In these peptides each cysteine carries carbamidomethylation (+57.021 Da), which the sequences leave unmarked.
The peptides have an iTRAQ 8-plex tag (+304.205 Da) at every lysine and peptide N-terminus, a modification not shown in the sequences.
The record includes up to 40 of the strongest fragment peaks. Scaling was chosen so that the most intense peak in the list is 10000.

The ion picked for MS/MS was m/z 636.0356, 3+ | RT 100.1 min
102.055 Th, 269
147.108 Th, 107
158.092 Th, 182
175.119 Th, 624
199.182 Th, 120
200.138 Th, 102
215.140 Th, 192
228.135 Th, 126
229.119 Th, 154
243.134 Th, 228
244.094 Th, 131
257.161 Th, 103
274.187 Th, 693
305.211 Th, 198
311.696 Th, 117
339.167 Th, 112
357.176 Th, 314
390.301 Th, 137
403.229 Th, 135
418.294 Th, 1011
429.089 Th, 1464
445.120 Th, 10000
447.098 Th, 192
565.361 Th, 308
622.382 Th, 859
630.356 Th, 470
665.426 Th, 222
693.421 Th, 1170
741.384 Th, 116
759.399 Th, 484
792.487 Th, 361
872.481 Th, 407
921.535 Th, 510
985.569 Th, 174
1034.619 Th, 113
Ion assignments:
imm E 102.055
y1-NH3 158.092
y1 175.119
int(GAV) 228.135
y2-NH3 257.161
y2 274.187
intact tag 305.211
int(LEN-H2O) 339.167
int(LEN) 357.176
a1 390.301
y3 403.229
b1 418.294
b2 565.361
b3 622.382
y5 630.356
a4 665.426
b4 693.421
y6-H2O 741.384
y6 759.399
b5 792.487
y7 872.481
b6 921.535
y8 985.569
b7 1034.619
Top hit: IFGAVEILENLEVR (prob. 99%)
Molecular formula: C80[13C]7H144N21[15N]O25 | Precursor mass error: -1.5 ppm | Share of listed intensity explained: 42% | Cleavages seen: 12 of 13 | Neutral mass: 1905.085 Da

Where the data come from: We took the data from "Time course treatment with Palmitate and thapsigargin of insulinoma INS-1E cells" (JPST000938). Taxonomy: Rattus rattus. The sample: material: INS-1E insulinoma cells; strain: INS-1E. The digesting enzyme was trypsin. Spectra from LTQ Orbitrap Velos, fragmentation method HCD.